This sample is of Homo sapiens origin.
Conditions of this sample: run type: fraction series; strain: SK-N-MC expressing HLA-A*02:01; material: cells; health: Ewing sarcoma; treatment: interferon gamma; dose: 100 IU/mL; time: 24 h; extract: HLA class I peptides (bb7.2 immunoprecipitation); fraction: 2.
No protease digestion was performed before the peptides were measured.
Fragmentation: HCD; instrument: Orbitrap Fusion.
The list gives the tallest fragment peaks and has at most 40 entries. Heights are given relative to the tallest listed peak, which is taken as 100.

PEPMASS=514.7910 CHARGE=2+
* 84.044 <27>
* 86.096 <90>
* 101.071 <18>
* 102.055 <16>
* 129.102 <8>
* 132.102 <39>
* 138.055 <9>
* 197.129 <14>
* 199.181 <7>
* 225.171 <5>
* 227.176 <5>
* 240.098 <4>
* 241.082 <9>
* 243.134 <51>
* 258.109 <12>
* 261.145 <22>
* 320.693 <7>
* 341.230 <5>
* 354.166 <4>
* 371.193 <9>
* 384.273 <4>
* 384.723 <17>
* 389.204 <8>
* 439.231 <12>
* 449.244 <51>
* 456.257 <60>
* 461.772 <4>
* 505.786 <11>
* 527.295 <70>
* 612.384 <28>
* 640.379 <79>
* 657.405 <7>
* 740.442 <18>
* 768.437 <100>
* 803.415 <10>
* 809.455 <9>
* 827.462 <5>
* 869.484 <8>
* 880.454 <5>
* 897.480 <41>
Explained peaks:
132.10 y1 +L
261.15 y2 +E
389.20 y3 +Q
341.23 b3 +RLA
456.26 b4 +D
527.30 b5 +A
640.38 b6 +L
320.69 b6²⁺
768.44 b7 +Q
384.72 b7²⁺
897.48 b8 +E
449.24 b8²⁺
243.13 y2-H2O
371.19 y3-H2O
439.23 b4-NH3
880.45 b8-NH3
612.38 a6
740.44 a7
869.48 a8
505.79 prec-H2O²⁺
240.10 internal-QE-H2O
258.11 internal-QE
84.04 Imm-E-H2O
86.10 Imm-L/I
101.07 Imm-Q
102.06 Imm-E
Peptide call: RLADALQEL
Chance of being right: 99%
Calculated monoisotopic mass: 1027.5662 Da
Error: +1.2 ppm
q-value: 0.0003
Source protein: Prelamin-A/C (LMNA, P02545)
Location: 240-248
Taxon: Homo sapiens